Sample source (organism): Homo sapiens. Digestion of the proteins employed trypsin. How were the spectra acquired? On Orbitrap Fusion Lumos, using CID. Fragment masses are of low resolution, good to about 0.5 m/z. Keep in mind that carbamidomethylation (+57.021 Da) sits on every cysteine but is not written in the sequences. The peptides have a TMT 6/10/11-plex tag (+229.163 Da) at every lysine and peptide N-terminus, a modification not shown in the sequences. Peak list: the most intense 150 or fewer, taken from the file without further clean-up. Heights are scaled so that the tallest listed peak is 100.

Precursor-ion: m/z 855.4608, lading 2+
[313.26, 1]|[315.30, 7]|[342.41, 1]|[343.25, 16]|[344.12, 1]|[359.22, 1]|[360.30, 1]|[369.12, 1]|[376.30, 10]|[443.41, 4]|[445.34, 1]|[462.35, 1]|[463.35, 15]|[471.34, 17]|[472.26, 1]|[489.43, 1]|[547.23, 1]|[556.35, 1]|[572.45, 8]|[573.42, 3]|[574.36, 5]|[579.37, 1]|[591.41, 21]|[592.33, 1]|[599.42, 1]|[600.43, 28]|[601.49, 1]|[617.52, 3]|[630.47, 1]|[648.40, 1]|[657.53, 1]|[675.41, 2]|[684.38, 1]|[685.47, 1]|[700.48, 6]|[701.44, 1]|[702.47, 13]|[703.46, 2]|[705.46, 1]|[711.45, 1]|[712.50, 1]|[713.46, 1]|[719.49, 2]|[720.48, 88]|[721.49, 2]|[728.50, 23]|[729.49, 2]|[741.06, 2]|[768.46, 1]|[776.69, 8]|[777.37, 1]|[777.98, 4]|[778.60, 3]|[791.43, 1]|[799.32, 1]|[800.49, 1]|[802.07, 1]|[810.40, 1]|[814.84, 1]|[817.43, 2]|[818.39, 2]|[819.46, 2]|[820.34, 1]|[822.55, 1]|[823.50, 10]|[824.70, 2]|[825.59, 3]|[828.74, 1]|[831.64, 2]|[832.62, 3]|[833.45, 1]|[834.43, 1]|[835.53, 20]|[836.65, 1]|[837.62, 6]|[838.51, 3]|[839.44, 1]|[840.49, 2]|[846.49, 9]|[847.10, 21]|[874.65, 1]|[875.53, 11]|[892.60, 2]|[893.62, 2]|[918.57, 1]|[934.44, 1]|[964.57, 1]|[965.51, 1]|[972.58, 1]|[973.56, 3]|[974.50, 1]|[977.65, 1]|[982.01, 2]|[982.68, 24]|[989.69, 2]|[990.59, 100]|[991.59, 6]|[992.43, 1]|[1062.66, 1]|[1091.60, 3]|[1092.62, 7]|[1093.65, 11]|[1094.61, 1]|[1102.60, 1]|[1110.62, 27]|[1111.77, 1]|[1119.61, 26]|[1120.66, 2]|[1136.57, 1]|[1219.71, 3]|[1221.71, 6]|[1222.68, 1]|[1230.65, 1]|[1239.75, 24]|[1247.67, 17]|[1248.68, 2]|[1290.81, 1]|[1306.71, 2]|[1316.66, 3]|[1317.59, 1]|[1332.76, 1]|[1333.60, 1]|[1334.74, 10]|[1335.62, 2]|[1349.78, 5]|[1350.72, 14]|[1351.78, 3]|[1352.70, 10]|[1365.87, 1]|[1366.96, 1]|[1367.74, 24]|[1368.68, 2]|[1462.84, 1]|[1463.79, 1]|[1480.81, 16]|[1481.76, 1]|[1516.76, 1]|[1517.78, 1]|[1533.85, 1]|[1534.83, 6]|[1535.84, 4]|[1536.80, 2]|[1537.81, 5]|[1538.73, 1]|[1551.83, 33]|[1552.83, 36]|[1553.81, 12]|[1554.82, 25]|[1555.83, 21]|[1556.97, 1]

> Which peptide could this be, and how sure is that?
LQEQFDEQSK [very strong]

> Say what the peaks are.
315.30 [a1], 343.25 [b1], 376.30 [y1], 443.41 [a2], 463.35 [y2], 471.34 [b2], 472.26 [b2 13C], 572.45 [a3], 574.36 [y3-NH3], 591.41 [y3], 592.33 [y3 13C], 600.43 [b3], 601.49 [b3 13C], 700.48 [a4], 702.47 [y4-H2O], 720.48 [y4], 721.49 [y4 13C], 728.50 [b4], 729.49 [b4 13C], 835.53 [y5], 836.65 [y5 13C], 846.49 [parent-H2O^2], 875.53 [b5], 973.56 [b6-NH3], 974.50 [b6-NH3 13C], 982.68 [y6], 990.59 [b6], 991.59 [b6 13C], 1091.60 [a7], 1092.62 [y7-H2O], 1093.65 [y7-NH3], 1094.61 [y7-NH3 13C], 1110.62 [y7], 1111.77 [y7 13C], 1119.61 [b7], 1120.66 [b7 13C], 1219.71 [a8], 1221.71 [y8-H2O], 1239.75 [y8], 1247.67 [b8], 1248.68 [b8 13C], 1316.66 [b9-H2O], 1317.59 [b9-H2O 13C], 1334.74 [b9], 1335.62 [b9 13C], 1349.78 [y9-H2O], 1350.72 [y9-NH3], 1351.78 [y9-NH3 13C], 1367.74 [y9], 1368.68 [y9 13C]

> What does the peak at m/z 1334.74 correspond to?
m/z 1334.74 is labelled b9, which refers to the first 9 residues (LQEQFDEQS), charge 1+.

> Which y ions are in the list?
y1, y2, y3, y4, y5, y6, y7, y8 and y9.